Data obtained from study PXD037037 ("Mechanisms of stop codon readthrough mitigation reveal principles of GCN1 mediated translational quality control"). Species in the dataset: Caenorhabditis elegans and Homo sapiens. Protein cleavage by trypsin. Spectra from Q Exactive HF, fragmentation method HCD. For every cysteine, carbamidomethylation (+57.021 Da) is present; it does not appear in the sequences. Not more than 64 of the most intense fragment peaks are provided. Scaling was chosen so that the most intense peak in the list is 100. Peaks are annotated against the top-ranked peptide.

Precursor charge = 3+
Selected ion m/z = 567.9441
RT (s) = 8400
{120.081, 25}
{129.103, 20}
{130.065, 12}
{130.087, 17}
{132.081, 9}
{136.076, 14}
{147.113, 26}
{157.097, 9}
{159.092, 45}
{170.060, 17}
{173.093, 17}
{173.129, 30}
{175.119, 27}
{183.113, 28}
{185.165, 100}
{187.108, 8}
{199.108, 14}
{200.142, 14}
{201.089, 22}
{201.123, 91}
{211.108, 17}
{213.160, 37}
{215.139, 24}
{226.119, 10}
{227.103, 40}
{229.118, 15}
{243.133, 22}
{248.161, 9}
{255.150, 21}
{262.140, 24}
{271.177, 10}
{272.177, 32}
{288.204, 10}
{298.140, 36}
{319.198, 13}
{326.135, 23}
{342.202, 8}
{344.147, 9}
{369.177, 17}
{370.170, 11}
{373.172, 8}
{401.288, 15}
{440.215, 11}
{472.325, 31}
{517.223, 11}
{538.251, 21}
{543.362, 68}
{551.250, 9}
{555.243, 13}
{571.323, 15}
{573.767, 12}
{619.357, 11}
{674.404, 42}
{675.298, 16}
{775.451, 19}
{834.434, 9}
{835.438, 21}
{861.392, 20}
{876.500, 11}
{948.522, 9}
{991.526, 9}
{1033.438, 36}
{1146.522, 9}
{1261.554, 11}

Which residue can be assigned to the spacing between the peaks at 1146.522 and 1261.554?
The peaks are 115.032 apart, matching aspartate (D) with residue mass 115.027.

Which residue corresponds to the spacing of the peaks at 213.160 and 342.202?
The residue matching the gap of 129.042 is glutamate (E), residue mass 129.043.

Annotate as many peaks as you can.
imm F 120.081, y1-18 129.103, y1-17 130.087, y1 147.113, imm W 159.092, a2 185.165, b2 213.160, y2 262.140, int(EVD-18) 326.135, b3 342.202, int(EVD) 344.147, y3-18 373.172, y8^2 517.223, y4 538.251, y9^2 573.767, y6 861.392, y8 1033.438, y9 1146.522, y10 1261.554

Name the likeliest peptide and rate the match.
VLEVDIGDWHFEDK (0.99)

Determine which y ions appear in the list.
y1, y2, y4, y6, y8, y9 and y10.

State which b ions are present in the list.
b2 and b3.

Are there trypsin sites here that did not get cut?
None were missed.